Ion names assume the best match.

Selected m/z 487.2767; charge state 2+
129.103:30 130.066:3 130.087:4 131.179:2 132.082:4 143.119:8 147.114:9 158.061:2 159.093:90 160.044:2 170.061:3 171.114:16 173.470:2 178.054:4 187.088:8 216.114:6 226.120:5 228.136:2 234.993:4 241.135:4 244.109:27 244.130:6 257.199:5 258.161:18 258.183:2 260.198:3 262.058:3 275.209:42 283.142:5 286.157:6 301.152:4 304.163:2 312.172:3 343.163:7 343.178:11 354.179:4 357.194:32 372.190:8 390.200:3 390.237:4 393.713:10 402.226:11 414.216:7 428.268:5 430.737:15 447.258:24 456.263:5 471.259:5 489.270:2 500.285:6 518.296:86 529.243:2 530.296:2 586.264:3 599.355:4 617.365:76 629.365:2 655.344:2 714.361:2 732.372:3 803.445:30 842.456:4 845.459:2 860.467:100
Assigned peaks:
m/z 147.114: y1 +K
m/z 275.209: y2 +K
m/z 390.237: y3 +D
m/z 447.258: y4 +G
m/z 518.296: y5 +A
m/z 617.365: y6 +V
m/z 803.445: y7 +W
m/z 402.226: y7^2
m/z 860.467: y8 +G
m/z 430.737: y8^2
m/z 171.114: b2 +IG
m/z 357.194: b3 +W
m/z 456.263: b4 +V
m/z 129.103: y1-18
m/z 130.087: y1-17
m/z 257.199: y2-18
m/z 258.183: y2-17
m/z 500.285: y5-18
m/z 599.355: y6-18
m/z 393.713: y7-17^2
m/z 842.456: y8-18
m/z 143.119: a2
m/z 428.268: a4
m/z 216.114: internal-GW-28
m/z 228.136: internal-VAG
m/z 244.109: internal-GW
m/z 244.130: internal-DK
m/z 258.161: internal-WV-28
m/z 286.157: internal-WV
m/z 301.152: internal-GDK
m/z 343.163: internal-VAGD
m/z 343.178: internal-GWV
m/z 372.190: internal-AGDK
m/z 414.216: internal-GWVA
m/z 159.093: W immonium
Proposed sequence: IGWVAGDKK (99%)
Modified residues: none
Intensity explained: 89%
Bond coverage: 8 of 8
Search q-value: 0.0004
Source protein: LL-diaminopimelate aminotransferase (dapC, Q1Q3U7)
Position in protein: 246-254
Species: Kuenenia stuttgartiensis
Order not fixed by the main ion series: none

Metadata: Sample from Candidatus Kuenenia stuttgartensis. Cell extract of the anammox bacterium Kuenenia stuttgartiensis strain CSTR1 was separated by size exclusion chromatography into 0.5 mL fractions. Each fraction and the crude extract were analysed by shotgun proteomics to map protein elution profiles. Recorded for this sample: run type: fraction series; strain: CSTR1; material: cell extract; extract: size exclusion fraction F18 (0.5 mL); fraction: F18. The enzyme used for digestion was trypsin. Peptides were fragmented with HCD and the spectra were recorded on Orbitrap Fusion.